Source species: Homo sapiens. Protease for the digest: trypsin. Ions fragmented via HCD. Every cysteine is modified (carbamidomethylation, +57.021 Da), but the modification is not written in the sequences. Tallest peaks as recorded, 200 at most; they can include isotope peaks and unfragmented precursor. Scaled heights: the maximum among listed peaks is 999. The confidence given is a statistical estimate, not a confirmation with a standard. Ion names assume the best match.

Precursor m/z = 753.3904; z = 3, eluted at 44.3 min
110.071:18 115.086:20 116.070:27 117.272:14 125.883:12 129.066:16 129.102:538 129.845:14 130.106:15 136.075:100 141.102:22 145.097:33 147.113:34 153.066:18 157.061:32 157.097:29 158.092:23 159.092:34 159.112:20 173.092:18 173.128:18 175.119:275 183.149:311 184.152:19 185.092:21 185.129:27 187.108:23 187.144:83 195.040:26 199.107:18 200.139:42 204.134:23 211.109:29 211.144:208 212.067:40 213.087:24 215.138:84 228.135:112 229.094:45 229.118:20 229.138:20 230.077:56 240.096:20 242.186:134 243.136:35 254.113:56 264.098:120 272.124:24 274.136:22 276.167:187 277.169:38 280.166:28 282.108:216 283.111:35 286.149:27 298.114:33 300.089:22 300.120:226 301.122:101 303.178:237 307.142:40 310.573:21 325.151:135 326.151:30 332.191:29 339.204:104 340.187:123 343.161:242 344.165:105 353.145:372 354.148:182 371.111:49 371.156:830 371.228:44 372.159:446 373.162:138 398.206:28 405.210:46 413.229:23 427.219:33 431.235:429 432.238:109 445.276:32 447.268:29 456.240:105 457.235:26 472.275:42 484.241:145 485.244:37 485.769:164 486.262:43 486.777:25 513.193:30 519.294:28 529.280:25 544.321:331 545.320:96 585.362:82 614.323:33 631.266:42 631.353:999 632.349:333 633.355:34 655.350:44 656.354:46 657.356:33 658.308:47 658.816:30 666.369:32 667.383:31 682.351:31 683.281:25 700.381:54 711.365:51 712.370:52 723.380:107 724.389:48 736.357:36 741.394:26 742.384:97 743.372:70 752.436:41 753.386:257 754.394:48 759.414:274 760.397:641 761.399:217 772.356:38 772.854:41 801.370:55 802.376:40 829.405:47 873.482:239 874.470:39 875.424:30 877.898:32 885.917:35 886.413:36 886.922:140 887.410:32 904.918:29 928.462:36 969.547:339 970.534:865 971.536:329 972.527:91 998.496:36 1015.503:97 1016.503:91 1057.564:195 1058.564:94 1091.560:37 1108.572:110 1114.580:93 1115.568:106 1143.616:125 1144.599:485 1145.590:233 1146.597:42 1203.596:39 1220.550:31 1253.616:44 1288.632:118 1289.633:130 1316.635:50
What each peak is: [(157.097, "int SP-28"), (158.092, "y1-17"), (159.112, "int SV-28"), (175.119, "y1"), (183.149, "int PL-28"), (184.152, "int PL-28 13C"), (185.092, "int SP"), (187.108, "int SV"), (187.144, "int TI-28"), (211.144, "int PL"), (215.138, "int TI"), (229.094, "int NN"), (229.118, "int ID"), (230.077, "int DN"), (242.186, "b2"), (243.136, "int LQ[Deamidated]"), (254.113, "int SSP-18"), (272.124, "int SSP"), (286.149, "y2-17"), (303.178, "y2"), (340.187, "int PLQ[Deamidated]"), (343.161, "int IDN"), (344.165, "int IDN 13C"), (371.228, "b3"), (413.229, "y3-18"), (427.219, "int SPLQ[Deamidated]"), (431.235, "y3"), (432.238, "y3 13C"), (472.275, "b4"), (485.769, "y8(2+)"), (529.280, "y9(2+)"), (544.321, "y4"), (545.320, "y4 13C"), (585.362, "b5"), (614.323, "y5-17"), (631.353, "y5"), (700.381, "b6"), (742.384, "y6-18"), (743.372, "y6-17"), (760.397, "y6"), (761.399, "y6 13C"), (873.482, "y7"), (928.462, "b8"), (970.534, "y8"), (971.536, "y8 13C"), (1015.503, "b9"), (1016.503, "b9 13C"), (1057.564, "y9"), (1058.564, "y9 13C"), (1114.580, "b10"), (1144.599, "y10"), (1288.632, "b12"), (1289.633, "b12 13C")]
Match: LKETIDNNSVSSPLQ[Deamidated]SLQQR (99%)
Modified residues: deamidation on Q15
Formula: C94H160N28O36
Calculated mass: 2257.1550 Da
Matched intensity: 49%
Cleavages seen: 17 of 19
Protein: Eukaryotic translation initiation factor 3 subunit E (EIF3E, P60228)
Position in protein: 192-211
Species: Homo sapiens
Residues the ladder does not order: L1-K2